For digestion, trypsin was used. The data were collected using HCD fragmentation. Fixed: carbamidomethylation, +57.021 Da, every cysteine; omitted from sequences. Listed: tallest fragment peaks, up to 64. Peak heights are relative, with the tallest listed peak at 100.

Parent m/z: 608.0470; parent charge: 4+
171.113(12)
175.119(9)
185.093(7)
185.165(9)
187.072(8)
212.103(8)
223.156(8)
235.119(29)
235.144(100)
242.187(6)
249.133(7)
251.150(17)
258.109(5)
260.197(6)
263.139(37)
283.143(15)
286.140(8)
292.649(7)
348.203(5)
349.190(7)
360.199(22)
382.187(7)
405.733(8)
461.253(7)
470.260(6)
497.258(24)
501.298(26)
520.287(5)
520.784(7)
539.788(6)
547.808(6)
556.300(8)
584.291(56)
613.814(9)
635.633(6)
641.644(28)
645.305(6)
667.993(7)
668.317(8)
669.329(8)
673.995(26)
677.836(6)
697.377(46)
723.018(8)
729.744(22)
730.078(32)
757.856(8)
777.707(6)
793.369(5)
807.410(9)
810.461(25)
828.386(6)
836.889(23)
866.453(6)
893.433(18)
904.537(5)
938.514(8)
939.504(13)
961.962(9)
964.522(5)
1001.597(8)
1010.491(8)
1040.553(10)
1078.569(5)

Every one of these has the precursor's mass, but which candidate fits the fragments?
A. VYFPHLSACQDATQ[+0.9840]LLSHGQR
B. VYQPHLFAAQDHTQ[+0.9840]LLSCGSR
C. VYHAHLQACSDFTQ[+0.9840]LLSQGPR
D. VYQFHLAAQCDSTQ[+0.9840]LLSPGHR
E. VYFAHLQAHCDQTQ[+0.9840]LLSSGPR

Choose A, VYFPHLSACQDATQ[+0.9840]LLSHGQR. Matches (b and y ions) = 26 for A, 4 for B, 3 for C, 3 for D and 5 for E.

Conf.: 99%
Ion assignments:
- 175.119: y_1 +R
- 360.199: y_3 +GQ
- 497.258: y_4 +H
- 249.133: y_4^2+
- 584.291: y_5 +S
- 292.649: y_5^2+
- 697.377: y_6 +L
- 349.190: y_6^2+
- 810.461: y_7 +L
- 405.733: y_7^2+
- 939.504: y_8 +Q[+0.9840]
- 1040.553: y_9 +T
- 520.784: y_9^2+
- 556.300: y_10^2+ +A
- 613.814: y_11^2+ +D
- 677.836: y_12^2+ +Q
- 757.856: y_13^2+ +C
- 793.369: y_14^2+ +A
- 836.889: y_15^2+ +S
- 893.433: y_16^2+ +L
- 961.962: y_17^2+ +H
- 641.644: y_17^3+
- 1010.491: y_18^2+ +P
- 673.995: y_18^3+
- 723.018: y_19^3+ +F
- 263.139: b_2 +VY
- 461.253: y_8-18^2+
- 669.329: y_12-17^2+
- 235.144: a_2
- 187.072: internal-DA
- 223.156: internal-HL-28
- 235.119: internal-PH
- 251.150: internal-HL
- 348.203: internal-PHL
- 382.187: internal-FPH